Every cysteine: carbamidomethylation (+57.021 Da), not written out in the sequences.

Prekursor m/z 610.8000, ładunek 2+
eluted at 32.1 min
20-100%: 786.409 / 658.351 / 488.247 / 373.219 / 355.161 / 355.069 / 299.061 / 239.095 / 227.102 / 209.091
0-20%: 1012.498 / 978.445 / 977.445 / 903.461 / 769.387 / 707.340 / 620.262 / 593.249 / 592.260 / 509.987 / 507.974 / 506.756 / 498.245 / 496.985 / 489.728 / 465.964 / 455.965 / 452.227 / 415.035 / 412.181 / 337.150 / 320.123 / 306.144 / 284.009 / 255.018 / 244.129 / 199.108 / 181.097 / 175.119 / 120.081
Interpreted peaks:
373.219 y3+
658.351 y6+
355.161 int(PEQ)
227.102 int(PE)
488.247 y4+
209.091 b2+
786.409 y7+
1012.498 y9+
506.756 y9++
199.108 int(PT)
181.097 a2+
620.262 b6+
337.150 int(PEQ-H2O)
175.119 y1+
769.387 y7-NH3+
498.245 y9-NH3++
306.144 b3+
412.181 int(PEQG)
Putative IDs:
- (pyro)-QPPEQGLDPTR [0.99]
Chemical formula: C52H81N15O19
Theoretical neutral mass: 1219.5833 Da
Share of listed intensity explained: 57%
Bonds covered: 8 of 10
Organism: Homo sapiens
Observed mass: 1219.585 Da
Residues the ladder does not order: Q1-P2, P9-T10

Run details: The sample was taken from Homo sapiens. Fragmentation | HCD.